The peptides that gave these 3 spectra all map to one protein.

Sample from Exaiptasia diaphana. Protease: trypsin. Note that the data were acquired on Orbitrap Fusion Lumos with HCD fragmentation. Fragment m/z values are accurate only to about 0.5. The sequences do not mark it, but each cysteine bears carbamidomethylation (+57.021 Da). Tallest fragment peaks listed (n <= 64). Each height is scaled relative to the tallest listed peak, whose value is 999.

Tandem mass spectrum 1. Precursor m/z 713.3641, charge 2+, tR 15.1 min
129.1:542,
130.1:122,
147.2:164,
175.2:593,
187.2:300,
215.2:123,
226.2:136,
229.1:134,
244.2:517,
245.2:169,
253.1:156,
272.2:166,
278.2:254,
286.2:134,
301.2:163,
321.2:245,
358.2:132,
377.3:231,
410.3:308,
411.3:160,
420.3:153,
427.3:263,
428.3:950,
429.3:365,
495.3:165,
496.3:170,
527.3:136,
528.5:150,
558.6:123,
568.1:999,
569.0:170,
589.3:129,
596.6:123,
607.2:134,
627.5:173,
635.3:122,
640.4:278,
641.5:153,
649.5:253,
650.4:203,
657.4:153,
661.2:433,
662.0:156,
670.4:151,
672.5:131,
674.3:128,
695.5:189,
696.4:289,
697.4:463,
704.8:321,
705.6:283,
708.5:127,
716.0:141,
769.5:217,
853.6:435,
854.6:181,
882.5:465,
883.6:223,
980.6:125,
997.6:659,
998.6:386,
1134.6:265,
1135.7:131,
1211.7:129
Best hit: KYHDLEQSLHR (99%)
Explained peaks: y9++ 568.1, y8+ 997.6, y1+ 175.2, y7+ 882.5, y8+ isotope 998.6, parent-H2O++ 704.8, y5+ 640.4, y9+ 1134.6, y10++ 649.5, y7+ isotope 883.6, y6+ 769.5, y4-NH3+ 495.3, b5+ 657.4, y5+ isotope 641.5, b4-NH3+ 527.3, y9+ isotope 1135.7

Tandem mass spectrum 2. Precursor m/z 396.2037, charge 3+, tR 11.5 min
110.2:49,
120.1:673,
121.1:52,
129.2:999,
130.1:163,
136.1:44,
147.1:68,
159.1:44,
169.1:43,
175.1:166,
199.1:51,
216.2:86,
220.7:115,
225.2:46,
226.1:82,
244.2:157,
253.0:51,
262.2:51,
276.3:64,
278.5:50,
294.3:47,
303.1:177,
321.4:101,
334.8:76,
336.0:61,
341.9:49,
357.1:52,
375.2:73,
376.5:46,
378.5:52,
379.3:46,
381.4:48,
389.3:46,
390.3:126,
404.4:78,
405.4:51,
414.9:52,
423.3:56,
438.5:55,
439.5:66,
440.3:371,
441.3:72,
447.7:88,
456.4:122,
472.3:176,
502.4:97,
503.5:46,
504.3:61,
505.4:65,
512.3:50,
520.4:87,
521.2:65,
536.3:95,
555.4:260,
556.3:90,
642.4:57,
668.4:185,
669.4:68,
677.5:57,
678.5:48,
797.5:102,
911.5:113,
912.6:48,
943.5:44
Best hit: FKNEIDHQR (99%)
Explained peaks: imm F 120.1, y3+ 440.3, y4+ 555.4, y5+ 668.4, y2+ 303.1, y1+ 175.1, b3+ 390.3, y7++ 456.4, y3++ 220.7, y7+ 911.5, y6+ 797.5, y4+ isotope 556.3, y8++ 520.4, y5++ 334.8, y3+ isotope 441.3, y5+ isotope 669.4, b2+ 276.3, imm H 110.2, y7+ isotope 912.6

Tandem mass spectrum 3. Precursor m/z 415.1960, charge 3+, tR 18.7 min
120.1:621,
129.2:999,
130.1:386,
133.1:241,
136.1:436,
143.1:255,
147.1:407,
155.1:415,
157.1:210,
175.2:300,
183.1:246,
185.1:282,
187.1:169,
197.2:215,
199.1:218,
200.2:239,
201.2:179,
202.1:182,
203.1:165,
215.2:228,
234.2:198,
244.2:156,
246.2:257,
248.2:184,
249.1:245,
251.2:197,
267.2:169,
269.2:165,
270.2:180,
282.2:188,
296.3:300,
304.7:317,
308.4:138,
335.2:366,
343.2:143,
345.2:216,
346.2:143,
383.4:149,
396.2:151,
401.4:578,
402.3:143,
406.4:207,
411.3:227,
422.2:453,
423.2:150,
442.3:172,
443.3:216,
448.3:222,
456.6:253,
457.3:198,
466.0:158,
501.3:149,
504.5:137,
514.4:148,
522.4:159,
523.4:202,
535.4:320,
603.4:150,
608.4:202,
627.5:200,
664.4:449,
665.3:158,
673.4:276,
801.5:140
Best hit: EALEHEISCR (99%)
Explained peaks: y6++ 401.4, y3+ 422.2, y5+ 664.4, y2+ 335.2, y4+ or b9++ 535.4, y1+ 175.2, b2-H2O+ 183.1, b4+ 443.3, y8++ 522.4, y5+ isotope 665.3, y7++ 466.0, y3+ isotope 423.2, y6+ 801.5

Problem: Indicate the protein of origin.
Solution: Uncharacterized protein (A0A913XQA7).